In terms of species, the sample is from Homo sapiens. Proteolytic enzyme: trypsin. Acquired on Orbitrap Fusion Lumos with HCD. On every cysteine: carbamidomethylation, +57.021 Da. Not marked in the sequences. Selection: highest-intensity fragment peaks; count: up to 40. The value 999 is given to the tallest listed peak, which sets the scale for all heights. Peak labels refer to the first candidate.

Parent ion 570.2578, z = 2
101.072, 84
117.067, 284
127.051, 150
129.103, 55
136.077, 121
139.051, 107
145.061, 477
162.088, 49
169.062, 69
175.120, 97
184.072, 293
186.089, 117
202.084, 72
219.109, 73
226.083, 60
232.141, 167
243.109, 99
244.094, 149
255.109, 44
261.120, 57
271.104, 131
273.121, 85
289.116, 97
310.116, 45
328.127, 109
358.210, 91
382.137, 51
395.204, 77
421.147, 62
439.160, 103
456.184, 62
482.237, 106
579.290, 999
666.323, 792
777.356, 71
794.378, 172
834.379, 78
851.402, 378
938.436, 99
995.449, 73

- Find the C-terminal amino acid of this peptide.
  R, arginine.

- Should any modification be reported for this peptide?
  No, there is none to report.

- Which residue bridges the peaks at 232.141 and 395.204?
  The spacing of 163.063 matches tyrosine (Y), whose residue mass is 163.063.

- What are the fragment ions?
  175.120 -> y1 | 232.141 -> y2 | 395.204 -> y3 | 482.237 -> y4 | 579.290 -> y5 | 666.323 -> y6 | 794.378 -> y7 | 851.402 -> y8 | 938.436 -> y9 | 995.449 -> y10 | 145.061 -> b2 | 202.084 -> b3 | 289.116 -> b4 | 777.356 -> y7-17 | 834.379 -> y8-17 | 127.051 -> b2-18 | 184.072 -> b3-18 | 271.104 -> b4-18 | 328.127 -> b5-18 | 456.184 -> b6-18 | 117.067 -> a2 | 261.120 -> a4 | 186.089 -> internal GQ | 255.109 -> internal SGQ-18 | 273.121 -> internal SGQ | 101.072 -> imm. Q | 136.077 -> imm. Y

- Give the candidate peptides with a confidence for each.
  GSGSGQSPSYGR
Reliability: 0.99